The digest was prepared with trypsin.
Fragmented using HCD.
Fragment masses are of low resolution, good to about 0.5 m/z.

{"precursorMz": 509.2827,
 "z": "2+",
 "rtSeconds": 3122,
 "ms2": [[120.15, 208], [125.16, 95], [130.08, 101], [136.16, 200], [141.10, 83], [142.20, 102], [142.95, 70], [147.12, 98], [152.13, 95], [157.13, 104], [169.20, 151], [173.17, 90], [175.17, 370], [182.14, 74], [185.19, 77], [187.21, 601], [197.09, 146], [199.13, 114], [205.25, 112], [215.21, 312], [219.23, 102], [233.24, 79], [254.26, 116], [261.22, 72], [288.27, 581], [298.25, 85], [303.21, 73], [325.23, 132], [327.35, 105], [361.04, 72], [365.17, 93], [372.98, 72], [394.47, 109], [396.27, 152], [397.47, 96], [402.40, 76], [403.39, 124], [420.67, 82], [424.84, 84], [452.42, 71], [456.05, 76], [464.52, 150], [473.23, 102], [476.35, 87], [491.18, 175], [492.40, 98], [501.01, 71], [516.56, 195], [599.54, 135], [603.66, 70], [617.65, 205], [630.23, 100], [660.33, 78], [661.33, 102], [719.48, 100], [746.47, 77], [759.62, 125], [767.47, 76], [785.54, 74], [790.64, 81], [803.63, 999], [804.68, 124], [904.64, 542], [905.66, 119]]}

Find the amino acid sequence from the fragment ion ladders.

In neutral form, the 2+ precursor at m/z 509.2827 has a mass of 1016.551 Da.

The y ions, taken from the C-terminus, build up from water plus a proton (19.018):
y1 175.17: +156.15 = R
y2 288.27: +113.10 = L/I
y3 403.39: +115.12 = D
y4 516.56: +113.17 = L/I
y5 617.65: +101.09 = T
y6 746.47: +128.82 = E
y7 803.63: +57.16 = G
y8 904.64: +101.01 = T
Intact peptide (MH+) less the final y ion: 112.92 = L/I

Matched to LTGETLDLR, 1016.550 Da calc. The ladders do not distinguish L from I.

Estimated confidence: 0.99
Matched peaks: y1 = 175.17; a2 = 187.21; b2 = 215.21; b3-H2O = 254.26; y2 = 288.27; y7^2 = 402.40; y3 = 403.39; y4 = 516.56; y5-H2O = 599.54; y5 = 617.65; y6 = 746.47; y7-H2O = 785.54; y7 = 803.63; y7 13C = 804.68; y8 = 904.64; y8 13C = 905.66